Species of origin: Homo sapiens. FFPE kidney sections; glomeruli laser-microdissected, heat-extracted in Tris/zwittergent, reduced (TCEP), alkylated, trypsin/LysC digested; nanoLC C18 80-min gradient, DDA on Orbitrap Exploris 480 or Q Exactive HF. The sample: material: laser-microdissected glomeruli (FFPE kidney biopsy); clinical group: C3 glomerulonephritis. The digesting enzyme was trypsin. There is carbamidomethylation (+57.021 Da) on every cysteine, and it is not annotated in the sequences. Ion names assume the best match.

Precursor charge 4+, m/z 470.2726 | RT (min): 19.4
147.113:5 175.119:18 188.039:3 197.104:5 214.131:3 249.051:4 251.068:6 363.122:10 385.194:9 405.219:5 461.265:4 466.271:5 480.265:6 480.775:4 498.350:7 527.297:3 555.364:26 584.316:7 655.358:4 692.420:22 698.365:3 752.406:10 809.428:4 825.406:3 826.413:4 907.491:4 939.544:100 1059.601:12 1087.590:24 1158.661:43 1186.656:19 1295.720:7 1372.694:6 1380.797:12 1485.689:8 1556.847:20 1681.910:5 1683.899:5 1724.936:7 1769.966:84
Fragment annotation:
y1	175.119
y5	555.364
y6	692.420
y12	1380.797
b2	214.131
b4	385.194
b9++	480.265
b10	1087.590
b11	1186.656
b2-NH3	197.104
a11	1158.661
precursor++	939.544
Best match: RGGNLPARHQVHGPLLR, 0.99
Mods: none
Chemical formula: C81H136N32O20
Theoretical neutral mass: 1877.0609 Da
Error: +0.2 ppm
Share of listed intensity explained: 54%
Cleavages seen: 8 of 16
Organism: Homo sapiens